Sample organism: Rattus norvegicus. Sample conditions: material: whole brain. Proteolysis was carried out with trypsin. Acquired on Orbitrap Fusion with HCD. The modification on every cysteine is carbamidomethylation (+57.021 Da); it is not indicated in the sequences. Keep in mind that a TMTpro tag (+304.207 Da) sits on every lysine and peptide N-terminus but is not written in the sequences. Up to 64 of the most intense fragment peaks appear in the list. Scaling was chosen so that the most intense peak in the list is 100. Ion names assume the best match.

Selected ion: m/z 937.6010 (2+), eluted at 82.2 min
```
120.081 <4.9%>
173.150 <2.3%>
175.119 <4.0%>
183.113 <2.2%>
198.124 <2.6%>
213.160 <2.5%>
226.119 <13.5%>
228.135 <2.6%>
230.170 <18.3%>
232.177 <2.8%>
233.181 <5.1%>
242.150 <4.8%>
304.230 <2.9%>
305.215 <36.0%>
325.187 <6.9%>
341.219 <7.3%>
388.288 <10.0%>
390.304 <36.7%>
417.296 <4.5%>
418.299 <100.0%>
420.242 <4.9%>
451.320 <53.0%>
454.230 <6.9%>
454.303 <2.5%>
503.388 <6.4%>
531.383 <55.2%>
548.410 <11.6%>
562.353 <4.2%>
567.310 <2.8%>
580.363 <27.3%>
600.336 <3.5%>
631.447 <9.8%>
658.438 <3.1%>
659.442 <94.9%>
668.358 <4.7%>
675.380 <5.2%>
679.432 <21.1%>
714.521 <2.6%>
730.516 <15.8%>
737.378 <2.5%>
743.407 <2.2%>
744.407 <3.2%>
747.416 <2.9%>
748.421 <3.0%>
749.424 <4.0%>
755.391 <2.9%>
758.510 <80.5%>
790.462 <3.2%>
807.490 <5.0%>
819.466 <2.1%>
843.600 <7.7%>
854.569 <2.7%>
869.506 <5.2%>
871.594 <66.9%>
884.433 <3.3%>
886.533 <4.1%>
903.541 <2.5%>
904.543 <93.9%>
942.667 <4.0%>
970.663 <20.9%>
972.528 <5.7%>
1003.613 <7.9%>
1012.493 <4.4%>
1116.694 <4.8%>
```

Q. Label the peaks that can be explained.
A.
451.320: y1
580.363: y2
679.432: y3
807.490: y4
904.543: y5
1003.613: y6
1116.694: y7
418.299: b1
531.383: b2
659.442: b3
758.510: b4
871.594: b5
970.663: b6
562.353: y2-18
790.462: y4-17
886.533: y5-18
854.569: b5-17
390.304: a1
503.388: a2
631.447: a3
730.516: a4
843.600: a5
942.667: a6
198.124: PQ-28 internal
213.160: VL internal
226.119: PQ internal
228.135: QV internal
242.150: LQ internal
325.187: VPQ internal
341.219: LQV internal
454.230: PQVE internal
454.303: LQVL internal
305.215: whole tag

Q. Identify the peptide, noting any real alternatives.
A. LLQVLVPQVEK [99%]

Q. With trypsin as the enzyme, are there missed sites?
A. None.